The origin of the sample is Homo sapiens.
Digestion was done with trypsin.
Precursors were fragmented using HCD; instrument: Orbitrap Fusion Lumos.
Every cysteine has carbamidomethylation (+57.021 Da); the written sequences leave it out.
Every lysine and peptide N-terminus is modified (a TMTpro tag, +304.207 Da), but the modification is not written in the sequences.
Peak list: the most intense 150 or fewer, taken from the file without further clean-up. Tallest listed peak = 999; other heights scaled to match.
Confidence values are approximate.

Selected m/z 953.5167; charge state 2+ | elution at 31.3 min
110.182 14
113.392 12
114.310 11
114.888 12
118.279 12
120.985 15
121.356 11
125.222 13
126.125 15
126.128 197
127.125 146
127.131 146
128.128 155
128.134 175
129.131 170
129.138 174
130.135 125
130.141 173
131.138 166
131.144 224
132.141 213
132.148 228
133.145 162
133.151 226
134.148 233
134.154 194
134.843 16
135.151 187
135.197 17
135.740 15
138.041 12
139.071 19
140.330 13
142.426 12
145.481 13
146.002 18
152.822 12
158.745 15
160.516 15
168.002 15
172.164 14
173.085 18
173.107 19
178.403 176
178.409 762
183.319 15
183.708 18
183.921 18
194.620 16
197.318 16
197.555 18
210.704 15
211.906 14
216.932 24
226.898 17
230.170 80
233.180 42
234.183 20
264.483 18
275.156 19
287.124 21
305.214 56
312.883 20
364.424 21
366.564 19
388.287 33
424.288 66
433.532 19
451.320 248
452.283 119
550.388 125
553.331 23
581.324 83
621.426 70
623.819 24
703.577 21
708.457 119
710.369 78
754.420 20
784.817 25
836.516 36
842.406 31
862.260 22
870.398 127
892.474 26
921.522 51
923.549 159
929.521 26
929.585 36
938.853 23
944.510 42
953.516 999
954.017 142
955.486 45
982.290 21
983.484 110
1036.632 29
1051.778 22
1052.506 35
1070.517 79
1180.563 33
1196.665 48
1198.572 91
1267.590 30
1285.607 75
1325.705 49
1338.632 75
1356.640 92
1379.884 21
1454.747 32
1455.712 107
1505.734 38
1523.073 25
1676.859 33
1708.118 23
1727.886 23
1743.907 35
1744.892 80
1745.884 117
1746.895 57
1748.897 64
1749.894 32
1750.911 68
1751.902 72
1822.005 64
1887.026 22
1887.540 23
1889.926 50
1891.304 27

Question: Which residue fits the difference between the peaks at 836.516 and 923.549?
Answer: Observed difference: 87.033. Matching residue: serine (S). Residue mass: 87.032.

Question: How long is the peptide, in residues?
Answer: Length: 11 residues.

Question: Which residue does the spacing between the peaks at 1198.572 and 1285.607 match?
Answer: The gap comes to 87.035. The residue that fits is serine (S), residue mass 87.032.

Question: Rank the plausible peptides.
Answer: FEECISQSAVK
Estimated confidence: firm

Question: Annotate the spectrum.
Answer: 451.320 is y1+ | 550.388 is y2+ | 621.426 is y3+ | 708.457 is y4+ | 836.516 is y5+ | 923.549 is y6+ | 1036.632 is y7+ | 1196.665 is y8+ | 1325.705 is y9+ | 1454.747 is y10+ | 452.283 is b1+ | 581.324 is b2+ | 710.369 is b3+ | 870.398 is b4+ | 983.484 is b5+ | 1070.517 is b6+ | 1198.572 is b7+ | 1285.607 is b8+ | 1356.640 is b9+ | 1455.712 is b10+ | 1052.506 is b6-H2O+ | 1180.563 is b7-H2O+ | 1267.590 is b8-H2O+ | 1338.632 is b9-H2O+ | 424.288 is a1+ | 553.331 is a2+ | 842.406 is a4+ | 955.486 is a5+ | 944.510 is precursor-H2O++ | 953.516 is precursor++ | 305.214 is cleaved tag | 126.125 is reporter | 126.128 is reporter | 127.125 is reporter | 127.131 is reporter | 128.128 is reporter | 128.134 is reporter | 129.131 is reporter | 129.138 is reporter | 130.135 is reporter | 130.141 is reporter | 131.138 is reporter | 131.144 is reporter | 132.141 is reporter | 132.148 is reporter | 133.145 is reporter | 133.151 is reporter | 134.148 is reporter | 134.154 is reporter | 135.151 is reporter | 954.017 is precursor++ iso1

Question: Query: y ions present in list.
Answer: y1, y2, y3, y4, y5, y6, y7, y8, y9 and y10.

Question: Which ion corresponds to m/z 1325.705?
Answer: Peak at m/z 1325.705, assigned y9+: the last 9 residues (ECISQSAVK), charge 1+.

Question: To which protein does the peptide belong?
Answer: Mitofusin-1 (MFN1, Q8IWA4), residues 324 to 334; the same sequence is also encoded elsewhere (other genes: 1).

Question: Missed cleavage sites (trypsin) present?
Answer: Missed cleavages: none.